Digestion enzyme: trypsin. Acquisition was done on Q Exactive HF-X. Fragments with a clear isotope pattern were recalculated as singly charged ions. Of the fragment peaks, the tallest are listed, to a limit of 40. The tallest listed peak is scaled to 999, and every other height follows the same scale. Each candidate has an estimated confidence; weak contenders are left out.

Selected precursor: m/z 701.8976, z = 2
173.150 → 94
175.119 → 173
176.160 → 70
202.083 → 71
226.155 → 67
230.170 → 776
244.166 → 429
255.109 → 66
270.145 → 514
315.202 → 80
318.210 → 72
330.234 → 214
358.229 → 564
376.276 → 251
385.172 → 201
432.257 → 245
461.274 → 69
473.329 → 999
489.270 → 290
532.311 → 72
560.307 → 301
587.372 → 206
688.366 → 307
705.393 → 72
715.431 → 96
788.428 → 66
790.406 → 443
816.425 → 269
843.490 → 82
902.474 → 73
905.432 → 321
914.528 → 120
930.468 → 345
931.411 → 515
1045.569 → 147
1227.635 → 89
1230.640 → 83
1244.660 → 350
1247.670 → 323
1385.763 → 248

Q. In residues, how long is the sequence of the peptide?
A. Length: 8 residues.

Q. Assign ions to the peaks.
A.
y1	376.276
y2	473.329
y3	587.372
y4	715.431
y5	843.490
y6	914.528
y7	1045.569
b1	358.229
b2	489.270
b3	560.307
b4	688.366
b5	816.425
b6	930.468
a1	330.234
a2	461.274
a3	532.311
a5	788.428
a6	902.474
intact tag	230.170

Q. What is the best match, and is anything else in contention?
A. (tmt)-QMAQQNPK(tmt)
Est. probability: 0.99

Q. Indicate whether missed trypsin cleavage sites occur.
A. The peptide contains none.

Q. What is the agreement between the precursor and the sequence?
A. The calculated m/z is 701.8975, so the error is +0.2 ppm.

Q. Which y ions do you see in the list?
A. y1, y2, y3, y4, y5, y6 and y7.

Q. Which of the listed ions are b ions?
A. b1, b2, b3, b4, b5 and b6.